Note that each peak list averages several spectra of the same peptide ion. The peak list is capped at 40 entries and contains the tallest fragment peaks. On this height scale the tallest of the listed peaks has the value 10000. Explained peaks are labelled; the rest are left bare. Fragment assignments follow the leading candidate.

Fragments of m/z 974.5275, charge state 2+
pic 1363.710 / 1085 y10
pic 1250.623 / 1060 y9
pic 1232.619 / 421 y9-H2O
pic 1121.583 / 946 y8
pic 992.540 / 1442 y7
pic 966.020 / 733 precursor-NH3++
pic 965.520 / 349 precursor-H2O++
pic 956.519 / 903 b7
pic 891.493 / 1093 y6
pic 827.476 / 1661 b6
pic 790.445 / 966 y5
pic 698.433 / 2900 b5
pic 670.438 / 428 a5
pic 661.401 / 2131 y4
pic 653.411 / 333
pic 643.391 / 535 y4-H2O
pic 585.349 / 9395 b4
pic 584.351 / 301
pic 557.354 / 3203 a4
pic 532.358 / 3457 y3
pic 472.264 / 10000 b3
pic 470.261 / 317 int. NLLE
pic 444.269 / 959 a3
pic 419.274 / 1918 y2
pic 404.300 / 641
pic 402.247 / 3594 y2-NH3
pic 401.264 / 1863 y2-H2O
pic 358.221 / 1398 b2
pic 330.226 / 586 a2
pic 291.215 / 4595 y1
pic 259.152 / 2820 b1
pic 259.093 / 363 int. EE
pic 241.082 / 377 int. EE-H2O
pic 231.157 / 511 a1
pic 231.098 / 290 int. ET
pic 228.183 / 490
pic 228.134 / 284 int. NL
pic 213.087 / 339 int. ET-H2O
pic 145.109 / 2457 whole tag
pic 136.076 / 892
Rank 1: (+144.10)-NVNLLEETTEEIQK(+144.10) (prob. 99%)
Formula: C78[13C]6H142N20[15N]2O30
Explained intensity: 96%
Bonds covered: 13 of 13
Order not fixed by the main ion series: none

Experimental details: Source species: Plasmodium falciparum. The data were collected using HCD fragmentation.